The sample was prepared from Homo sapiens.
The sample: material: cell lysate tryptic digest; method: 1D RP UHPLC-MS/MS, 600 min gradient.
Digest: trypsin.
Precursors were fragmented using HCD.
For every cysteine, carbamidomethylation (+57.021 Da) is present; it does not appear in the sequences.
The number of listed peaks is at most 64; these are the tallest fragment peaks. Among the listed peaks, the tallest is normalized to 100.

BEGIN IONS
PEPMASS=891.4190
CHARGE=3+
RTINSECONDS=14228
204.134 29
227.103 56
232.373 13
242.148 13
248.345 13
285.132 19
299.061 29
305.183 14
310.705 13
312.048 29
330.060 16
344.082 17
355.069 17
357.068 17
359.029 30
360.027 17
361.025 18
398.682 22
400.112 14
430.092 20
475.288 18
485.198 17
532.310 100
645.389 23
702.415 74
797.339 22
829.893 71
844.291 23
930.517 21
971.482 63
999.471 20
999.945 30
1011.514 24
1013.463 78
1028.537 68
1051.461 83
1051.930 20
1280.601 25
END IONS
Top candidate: QGPSSGNVSAQPEEDEEDLGIGGLTGK at M+1 - strong, 90%
Elemental formula: C109H175N31O47; Calculated monoisotopic mass: 2670.2257 Da; From protein: Gamma-tubulin complex component 4 (TUBGCP4, Q9UGJ1); Precursor neutral mass: 2671.235 Da (M+1 peak); Residues whose order the peaks leave open: Q1-Q11, P12-E17, D18-L19, G23-L24, G26-K27
Annotation: y2 204.13, y3 305.18, y5 475.29, y6 532.31, y7 645.39, y8 702.42, b9-NH3 797.34, y16++ 829.89, y10 930.52, b11 1013.46